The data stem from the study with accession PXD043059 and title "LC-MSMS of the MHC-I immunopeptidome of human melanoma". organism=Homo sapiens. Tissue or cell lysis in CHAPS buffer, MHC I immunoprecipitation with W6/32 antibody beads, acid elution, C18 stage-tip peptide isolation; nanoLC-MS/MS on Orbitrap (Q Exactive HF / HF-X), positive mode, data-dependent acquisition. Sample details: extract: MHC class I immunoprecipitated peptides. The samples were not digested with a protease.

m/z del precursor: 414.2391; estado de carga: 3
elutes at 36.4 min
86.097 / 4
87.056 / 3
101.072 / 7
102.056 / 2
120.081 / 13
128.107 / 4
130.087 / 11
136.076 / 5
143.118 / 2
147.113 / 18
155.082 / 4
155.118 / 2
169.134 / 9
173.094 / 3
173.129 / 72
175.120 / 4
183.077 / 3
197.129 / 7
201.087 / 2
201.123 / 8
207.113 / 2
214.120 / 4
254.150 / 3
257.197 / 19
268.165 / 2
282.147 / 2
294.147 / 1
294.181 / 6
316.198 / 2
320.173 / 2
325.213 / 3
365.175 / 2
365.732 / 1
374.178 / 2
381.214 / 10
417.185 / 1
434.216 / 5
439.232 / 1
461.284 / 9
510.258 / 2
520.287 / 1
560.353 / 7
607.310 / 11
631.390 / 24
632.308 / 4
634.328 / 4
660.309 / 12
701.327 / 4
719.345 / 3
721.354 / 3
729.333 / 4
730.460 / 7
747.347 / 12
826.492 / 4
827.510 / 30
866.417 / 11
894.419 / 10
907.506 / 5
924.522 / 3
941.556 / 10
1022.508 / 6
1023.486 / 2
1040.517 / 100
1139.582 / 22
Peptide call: EAVNPVAVGKTR
Confidence: 99%
Mods: none
Elemental formula: C53H93N17O17
Cleavages seen: 8 of 11
Labelled peaks:
* 175.120 = y1
* 461.284 = y4
* 560.353 = y5
* 631.390 = y6
* 316.198 = y6^2
* 730.460 = y7
* 365.732 = y7^2
* 827.510 = y8
* 941.556 = y9
* 201.087 = b2
* 924.522 = y9-NH3
* 183.077 = b2-H2O
* 282.147 = b3-H2O
* 102.056 = a1
* 173.094 = a2
* 87.056 = imm(N)
Looks chimeric with: TVYRNPESFK/3 at m/z 414.22, with y1 147.113, b2 201.123, y2 294.181, y3 381.214, y4 510.258, b4 520.287, y5 607.310, b5 634.328, y6 721.354, y8 1040.517, y9 1139.582